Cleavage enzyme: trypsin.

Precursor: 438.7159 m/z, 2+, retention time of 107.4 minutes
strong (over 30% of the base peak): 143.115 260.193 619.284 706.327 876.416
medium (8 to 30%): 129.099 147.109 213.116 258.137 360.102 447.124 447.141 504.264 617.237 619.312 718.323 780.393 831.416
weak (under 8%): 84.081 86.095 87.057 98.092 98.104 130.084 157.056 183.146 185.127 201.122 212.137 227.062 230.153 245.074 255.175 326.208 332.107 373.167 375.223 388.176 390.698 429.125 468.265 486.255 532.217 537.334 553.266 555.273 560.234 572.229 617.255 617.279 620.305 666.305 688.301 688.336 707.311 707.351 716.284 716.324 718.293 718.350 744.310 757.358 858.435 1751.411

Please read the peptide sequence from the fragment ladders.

The 2+ precursor at m/z 438.7159 corresponds to a neutral mass of 875.417 Da.

y series (read from the C-terminus; start 19.018, water plus a proton):
y1 147.109: +128.091 = K
y2 260.193: +113.084 = L/I
y3 375.223: +115.030 = D
y4 504.264: +129.041 = E
y5 619.284: +115.020 = D
y6 706.327: +87.043 = S
Step from the last y ion to MH+: 170.10 = L/I with the terminal +57.02

b series from the N-terminal end, starting value H+ (1.007):
b 373.167: +372.160 = perhaps W + W
b 617.237: +244.070 = a gap that may be D + E, or M(+15.99) + P (this step gives no order)
From the final b ion to the whole peptide (MH+ minus water): 241.18 = a gap that may be K + L/I (this step gives no order)

Spectrum assigned to (+57.02)-LSDEDIK (calc. 875.424 Da). The masses do not tell L from I, so that choice is not read from the ladders.

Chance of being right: 85%
Labelled peaks:
m/z 84.081: Imm-K-NH3
m/z 86.095: Imm-L/I
m/z 130.084: y1-NH3
m/z 143.115: a1
m/z 147.109: y1
m/z 230.153: a2
m/z 260.193: y2
m/z 332.107: SDE internal
m/z 360.102: DED internal
m/z 373.167: b3
m/z 375.223: y3
m/z 486.255: y4-H2O
m/z 504.264: y4
m/z 617.237: b5
m/z 619.284: y5
m/z 688.301: y6-H2O
m/z 706.327: y6